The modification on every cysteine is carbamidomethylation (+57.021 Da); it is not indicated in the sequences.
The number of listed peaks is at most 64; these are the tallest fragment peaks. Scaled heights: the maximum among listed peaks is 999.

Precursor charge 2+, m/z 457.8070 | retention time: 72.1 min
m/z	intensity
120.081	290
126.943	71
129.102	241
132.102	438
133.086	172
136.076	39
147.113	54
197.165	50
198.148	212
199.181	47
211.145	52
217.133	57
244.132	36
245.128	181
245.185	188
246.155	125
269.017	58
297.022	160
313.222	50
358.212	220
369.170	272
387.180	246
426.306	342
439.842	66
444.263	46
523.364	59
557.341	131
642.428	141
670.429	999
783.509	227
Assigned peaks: y1 +L at 132.102, y2 +L at 245.185, b3 +KAI at 313.222, b4 +L at 426.306, b5 +P at 523.364, b6 +F at 670.429, b7 +L at 783.509, a6 at 642.428, int(LP) at 211.145, int(PF-CO) at 217.133, int(PF) at 245.128, int(LPF) at 358.212, imm(F) at 120.081
Candidate sequences:
1. KAILPFLL (confidence 99%)
Theoretical neutral mass: 913.6001 Da
Backbone bonds with an ion: 5 of 7
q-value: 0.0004
Protein: very-long-chain enoyl-CoA reductase (TECR, A0A2B4RKP1)
Protein's organism: Stylophora pistillata

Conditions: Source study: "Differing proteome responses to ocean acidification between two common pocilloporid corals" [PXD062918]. Origin (species): Stylophora pistillata. Sample conditions: material: whole body tissue; treatment: seawater pCO2 ~940 ppm; time: 62 days; medium: seawater at 28 C; method: Q Exactive HF, label-free. Proteins were proteolysed with trypsin. Precursor fragmentation: HCD.